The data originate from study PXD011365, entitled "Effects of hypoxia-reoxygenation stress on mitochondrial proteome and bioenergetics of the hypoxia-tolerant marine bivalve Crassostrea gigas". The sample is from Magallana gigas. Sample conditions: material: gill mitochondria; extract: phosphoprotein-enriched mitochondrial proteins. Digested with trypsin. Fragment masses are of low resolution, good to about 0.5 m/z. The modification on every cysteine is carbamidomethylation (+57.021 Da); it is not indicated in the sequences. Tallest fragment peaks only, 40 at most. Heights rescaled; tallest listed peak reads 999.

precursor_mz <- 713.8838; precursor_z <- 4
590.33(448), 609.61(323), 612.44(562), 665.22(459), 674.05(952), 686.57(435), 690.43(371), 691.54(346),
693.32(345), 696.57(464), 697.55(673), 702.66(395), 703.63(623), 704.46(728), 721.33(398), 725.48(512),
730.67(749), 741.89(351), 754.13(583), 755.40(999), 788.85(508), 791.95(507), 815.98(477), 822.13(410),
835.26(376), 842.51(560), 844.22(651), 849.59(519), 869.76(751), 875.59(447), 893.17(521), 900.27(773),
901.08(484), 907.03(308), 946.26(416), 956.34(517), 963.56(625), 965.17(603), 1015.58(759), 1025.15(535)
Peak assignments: 590.33 y5, 612.44 b6, 697.55 b13^2, 703.63 y6, 725.48 b7, 730.67 y12^2, 754.13 b14^2, 844.22 y14^2, 900.27 b16^2, 965.17 y16^2
Top hit: VEQIAAIAQELNLLEYHDVLTVNTR
Probability correct: 0.99
Molecular formula: C126H206N34O41
Precursor error: -0.7 ppm
Bonds covered: 9 of 24
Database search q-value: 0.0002
Protein: Alpha-actinin, sarcomeric (CGI_10003110, K1RH58)
Location: 440-464
Protein's organism: Magallana gigas
Neutral mass: 2851.506 Da
Residues the ladder does not order: V1-A6, A8-Q9, E10-L11, N12-L13, E15-Y16, H17-V19, T21-R25